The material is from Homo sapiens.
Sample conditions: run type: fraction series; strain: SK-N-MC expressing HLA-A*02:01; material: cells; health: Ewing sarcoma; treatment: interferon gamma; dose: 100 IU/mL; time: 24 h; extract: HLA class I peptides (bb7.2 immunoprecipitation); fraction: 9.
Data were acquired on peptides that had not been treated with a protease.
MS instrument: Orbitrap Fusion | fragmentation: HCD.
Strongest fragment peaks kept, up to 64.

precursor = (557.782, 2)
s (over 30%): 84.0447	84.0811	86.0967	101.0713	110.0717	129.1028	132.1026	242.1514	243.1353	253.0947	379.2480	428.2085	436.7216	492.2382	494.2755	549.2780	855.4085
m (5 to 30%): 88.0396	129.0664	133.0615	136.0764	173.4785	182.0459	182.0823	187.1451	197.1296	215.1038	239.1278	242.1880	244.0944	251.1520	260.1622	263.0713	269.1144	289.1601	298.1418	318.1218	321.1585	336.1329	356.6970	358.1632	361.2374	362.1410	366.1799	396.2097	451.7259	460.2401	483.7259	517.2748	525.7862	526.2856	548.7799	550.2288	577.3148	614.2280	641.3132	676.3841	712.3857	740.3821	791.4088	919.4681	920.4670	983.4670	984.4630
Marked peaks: 132.1026 -> y1, 260.1622 -> y2, 242.1880 -> b2, 379.2480 -> b3, 494.2755 -> b4, 641.3132 -> b5, 321.1585 -> b5++, 740.3821 -> b6, 855.4085 -> b7, 428.2085 -> b7++, 983.4670 -> b8, 492.2382 -> b8++, 242.1514 -> y2-H2O, 243.1353 -> y2-NH3, 358.1632 -> y3-NH3, 361.2374 -> b3-H2O, 239.1278 -> b4-NH3++, 577.3148 -> b5-CH4SO, 676.3841 -> b6-CH4SO, 791.4088 -> b7-CH4SO, 919.4681 -> b8-CH4SO, 483.7259 -> b8-NH3++, 712.3857 -> a6, 525.7862 -> p-CH4SO++, 548.7799 -> p-H2O++, 549.2780 -> p-NH3++, 215.1038 -> internal-VD, 244.0944 -> internal-DQ, 251.1520 -> internal-LH, 253.0947 -> internal-HD, 263.0713 -> internal-DM[Oxidation], 362.1410 -> internal-DM[Oxidation]V, 366.1799 -> internal-LHD, 84.0447 -> imm. Q-NH3, 84.0811 -> imm. K-NH3, 86.0967 -> imm. L/I, 88.0396 -> imm. D, 101.0713 -> imm. Q, 110.0717 -> imm. H, 526.2856 -> p-CH4SO++ isotope, 920.4670 -> b8-CH4SO isotope, 984.4630 -> b8 isotope
Likeliest peptide: KLHDM[Oxidation]VDQL (secure)
Modified residues: oxidation on M5 | Formula: C47H79N13O16S | Theoretical neutral mass: 1113.5488 Da | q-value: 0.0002 | Taxon: Homo sapiens